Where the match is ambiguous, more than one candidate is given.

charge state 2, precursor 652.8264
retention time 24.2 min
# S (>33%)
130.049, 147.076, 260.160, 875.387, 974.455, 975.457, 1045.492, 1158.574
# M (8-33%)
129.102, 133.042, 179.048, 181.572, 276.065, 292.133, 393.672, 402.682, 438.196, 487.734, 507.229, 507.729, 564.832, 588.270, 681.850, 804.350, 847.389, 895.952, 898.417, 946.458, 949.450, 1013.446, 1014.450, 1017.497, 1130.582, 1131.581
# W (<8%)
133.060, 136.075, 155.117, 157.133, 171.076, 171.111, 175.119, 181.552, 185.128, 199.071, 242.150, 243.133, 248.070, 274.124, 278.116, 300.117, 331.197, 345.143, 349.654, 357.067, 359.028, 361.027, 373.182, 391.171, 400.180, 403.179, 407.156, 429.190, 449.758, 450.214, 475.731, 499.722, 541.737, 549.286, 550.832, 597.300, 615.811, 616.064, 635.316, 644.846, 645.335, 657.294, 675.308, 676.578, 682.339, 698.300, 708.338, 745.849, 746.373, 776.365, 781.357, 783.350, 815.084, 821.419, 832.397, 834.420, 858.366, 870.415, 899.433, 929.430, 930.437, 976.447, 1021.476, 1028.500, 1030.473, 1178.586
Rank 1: RTDSQSEAVAIQ
Confidence: near certain, 99%
Molecular formula: C52H89N17O22; Calculated mass: 1303.6368 Da; Intensity explained: 62%; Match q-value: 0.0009; Species: Homo sapiens; Order not fixed by the main ion series: R1-D3, S4-Q5
Peak identities: 1045.49 (b10), 147.08 (y1), 875.39 (b8), 130.05 (y1-NH3), 975.46 (b9+i), 974.46 (b9), 1158.57 (b11), 260.16 (y2), 804.35 (b7), 1131.58 (a11+i), 1017.50 (a10), 1130.58 (a11), 946.46 (a9), 438.20 (b8(2+)), 393.67 (b7-H2O(2+)), 847.39 (a8), 588.27 (b5), 402.68 (b7(2+)), 487.73 (b9(2+)), 373.18 (b3), 429.19 (b8-H2O(2+)), 157.13 (int AI-CO), 858.37 (b8-NH3), 242.15 (y2-H2O), 1030.47 (y10-NH3), 243.13 (y2-NH3), 657.29 (b6-H2O), 185.13 (int AI), 331.20 (y3), 345.14 (int QSE), 171.11 (int AV), 675.31 (b6)

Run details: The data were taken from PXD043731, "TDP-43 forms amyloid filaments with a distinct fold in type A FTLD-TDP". The specimen is from Homo sapiens. Enzyme: chymotrypsin. Setup: Orbitrap Eclipse, HCD.